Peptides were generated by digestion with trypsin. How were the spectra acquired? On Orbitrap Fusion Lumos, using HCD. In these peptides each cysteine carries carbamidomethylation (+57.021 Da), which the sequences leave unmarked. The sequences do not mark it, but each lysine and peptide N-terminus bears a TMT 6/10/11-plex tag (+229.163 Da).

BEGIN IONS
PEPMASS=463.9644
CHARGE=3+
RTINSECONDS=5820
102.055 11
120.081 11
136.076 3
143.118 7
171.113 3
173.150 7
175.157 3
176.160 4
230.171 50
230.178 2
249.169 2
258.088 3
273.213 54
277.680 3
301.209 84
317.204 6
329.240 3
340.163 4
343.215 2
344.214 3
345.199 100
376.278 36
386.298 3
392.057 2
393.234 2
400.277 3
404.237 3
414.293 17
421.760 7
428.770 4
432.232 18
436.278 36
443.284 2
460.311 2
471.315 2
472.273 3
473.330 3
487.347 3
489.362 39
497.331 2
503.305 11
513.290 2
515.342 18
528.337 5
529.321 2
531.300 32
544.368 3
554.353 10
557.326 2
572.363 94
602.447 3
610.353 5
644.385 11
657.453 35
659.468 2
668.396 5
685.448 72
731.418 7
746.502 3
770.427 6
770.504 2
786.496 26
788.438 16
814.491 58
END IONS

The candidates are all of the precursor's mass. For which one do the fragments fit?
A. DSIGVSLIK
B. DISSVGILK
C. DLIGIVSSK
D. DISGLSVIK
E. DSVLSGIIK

Answer: E

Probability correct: 99%
Assignments:
230.171	intact tag
317.204	a1
345.199	b1
376.278	y1
404.237	a2
432.232	b2
471.315	y7-NH3^2
489.362	y2
503.305	a3
513.290	b3-H2O
531.300	b3
602.447	y3
644.385	b4
659.468	y4
731.418	b5
746.502	y5
770.427	b6-H2O
788.438	b6